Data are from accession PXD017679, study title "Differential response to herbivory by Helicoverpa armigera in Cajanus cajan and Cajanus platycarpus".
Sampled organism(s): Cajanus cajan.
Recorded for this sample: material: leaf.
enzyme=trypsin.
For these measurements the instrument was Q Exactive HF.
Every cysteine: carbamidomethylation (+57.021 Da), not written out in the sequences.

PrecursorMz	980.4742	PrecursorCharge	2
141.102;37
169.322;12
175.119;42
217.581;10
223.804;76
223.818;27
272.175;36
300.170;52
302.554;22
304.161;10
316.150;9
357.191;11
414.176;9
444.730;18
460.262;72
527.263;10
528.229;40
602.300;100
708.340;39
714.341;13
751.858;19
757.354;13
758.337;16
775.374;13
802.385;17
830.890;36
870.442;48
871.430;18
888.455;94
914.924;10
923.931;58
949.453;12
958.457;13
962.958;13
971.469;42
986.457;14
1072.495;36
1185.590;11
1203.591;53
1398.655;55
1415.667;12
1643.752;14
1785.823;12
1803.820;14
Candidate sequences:
* IWGTSPDSIDIAEDRER | near certain
Modifications: none; Calculated mass: 1958.9334 Da; Error: +0.2 ppm; Matched intensity: 79%; Cleavages seen: 11 of 16; Source protein: Carbamoyl-phosphate synthase large chain (KK1_014037, A0A151SV23)
Fragment matches:
- y10++, 602.300
- y7+, 888.455
- y3+, 460.262
- y16++, 923.931
- y12-NH3+, 1398.655
- y10+, 1203.591
- b2+, 300.170
- y7-H2O+, 870.442
- y1+, 175.119
- p-H2O++, 971.469
- int PDSID, 528.229
- y12++, 708.340
- y15++, 830.890
- b10+, 1072.495
- a2+, 272.175
- y13++, 751.858
- y7-NH3+, 871.430
- y14++, 802.385
- y6-NH3+, 758.337
- y15-NH3+, 1643.752
- y8-NH3+, 986.457
- y6+, 775.374
- b7+, 757.354
- y12+, 1415.667
- b16+, 1785.823
- b3+, 357.191
- b11+, 1185.590
- y16-H2O++, 914.924
- y2+, 304.161
- b5-H2O+, 527.263
- int DSI, 316.150